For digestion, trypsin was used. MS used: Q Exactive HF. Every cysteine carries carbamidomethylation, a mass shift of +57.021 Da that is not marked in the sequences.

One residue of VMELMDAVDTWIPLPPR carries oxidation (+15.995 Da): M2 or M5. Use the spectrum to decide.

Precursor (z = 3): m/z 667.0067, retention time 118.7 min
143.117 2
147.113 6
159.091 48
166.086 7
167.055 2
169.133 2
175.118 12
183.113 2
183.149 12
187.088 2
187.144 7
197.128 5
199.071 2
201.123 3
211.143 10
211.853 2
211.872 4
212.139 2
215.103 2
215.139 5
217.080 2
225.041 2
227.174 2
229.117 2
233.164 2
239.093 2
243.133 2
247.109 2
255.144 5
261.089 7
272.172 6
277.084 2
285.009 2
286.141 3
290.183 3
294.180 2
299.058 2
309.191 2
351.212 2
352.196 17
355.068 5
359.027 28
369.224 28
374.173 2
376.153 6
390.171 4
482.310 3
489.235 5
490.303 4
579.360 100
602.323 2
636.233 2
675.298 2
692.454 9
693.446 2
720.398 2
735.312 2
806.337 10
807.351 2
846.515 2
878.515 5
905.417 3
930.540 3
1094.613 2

A modification at M2 accounts for b2 at 247.109, b3 at 376.153 and b4 at 489.235, whereas one at M5 does not. The peptide is VM[Oxidation]ELMDAVDTWIPLPPR, with the modification on M2.

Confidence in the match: 99%
Fragment ions: {"159.091": "W immonium", "175.118": "y1", "183.113": "b2-CH4SO", "183.149": "int IP-CO", "199.071": "int DT-H2O", "211.143": "int IP", "215.103": "int VD", "215.139": "int EL-CO", "217.080": "int DT", "243.133": "int EL", "247.109": "b2", "255.144": "y2-NH3", "272.172": "y2", "277.084": "int M[Oxidation]E", "286.141": "int DAV", "290.183": "y5++", "351.212": "y3-H2O", "352.196": "y3-NH3", "369.224": "y3", "374.173": "int ELM", "376.153": "b3", "390.171": "int M[Oxidation]EL", "482.310": "y4", "489.235": "b4", "579.360": "y5", "692.454": "y6", "735.312": "b6", "806.337": "b7", "878.515": "y7", "905.417": "b8", "1094.613": "y9"}